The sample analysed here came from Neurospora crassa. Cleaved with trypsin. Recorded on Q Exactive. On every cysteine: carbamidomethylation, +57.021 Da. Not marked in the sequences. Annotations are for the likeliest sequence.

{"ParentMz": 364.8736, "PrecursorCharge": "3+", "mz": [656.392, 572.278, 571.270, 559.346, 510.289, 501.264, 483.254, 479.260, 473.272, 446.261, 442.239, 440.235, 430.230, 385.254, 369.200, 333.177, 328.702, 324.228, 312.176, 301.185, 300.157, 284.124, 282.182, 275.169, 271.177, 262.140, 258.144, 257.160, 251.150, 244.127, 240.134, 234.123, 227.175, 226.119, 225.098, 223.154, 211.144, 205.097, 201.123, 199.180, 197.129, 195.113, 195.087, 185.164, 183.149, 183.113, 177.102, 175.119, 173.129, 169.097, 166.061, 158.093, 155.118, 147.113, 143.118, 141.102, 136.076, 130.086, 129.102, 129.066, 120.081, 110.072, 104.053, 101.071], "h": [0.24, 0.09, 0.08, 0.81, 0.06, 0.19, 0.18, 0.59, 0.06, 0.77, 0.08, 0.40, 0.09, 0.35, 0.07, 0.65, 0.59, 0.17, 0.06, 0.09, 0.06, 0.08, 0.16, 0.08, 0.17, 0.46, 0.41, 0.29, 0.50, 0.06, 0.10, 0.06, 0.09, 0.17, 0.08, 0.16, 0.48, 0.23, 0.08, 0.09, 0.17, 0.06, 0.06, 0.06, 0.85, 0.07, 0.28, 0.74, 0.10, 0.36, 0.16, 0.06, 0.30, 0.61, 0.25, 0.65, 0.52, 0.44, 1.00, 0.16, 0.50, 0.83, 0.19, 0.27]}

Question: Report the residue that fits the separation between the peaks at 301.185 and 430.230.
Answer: The difference is 129.045, which corresponds to glutamate (E), residue mass 129.043.

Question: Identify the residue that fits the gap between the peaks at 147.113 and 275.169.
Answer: A residue mass of 128.059, that of glutamine (Q), matches the observed gap of 128.056.

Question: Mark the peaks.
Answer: imm Q (101.071) | imm F (120.081) | y1-H2O (129.102) | y1-NH3 (130.086) | y1 (147.113) | b2-NH3 (183.113) | y4^2 (240.134) | y2-H2O (257.160) | y2-NH3 (258.144) | y2 (275.169) | b3 (301.185) | b4 (430.230) | a5 (473.272) | y4 (479.260) | b5-H2O (483.254) | b5 (501.264)

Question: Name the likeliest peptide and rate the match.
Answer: KATEALGFQK
Confidence: almost certain, 99%
Lower-ranked matches: -

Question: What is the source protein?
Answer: NADH-cytochrome b5 reductase 1 (cbr1, Q7RXL1), residues 287 to 296.

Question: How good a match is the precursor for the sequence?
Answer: Calculation gives m/z 364.8731, hence an error of +1.3 ppm.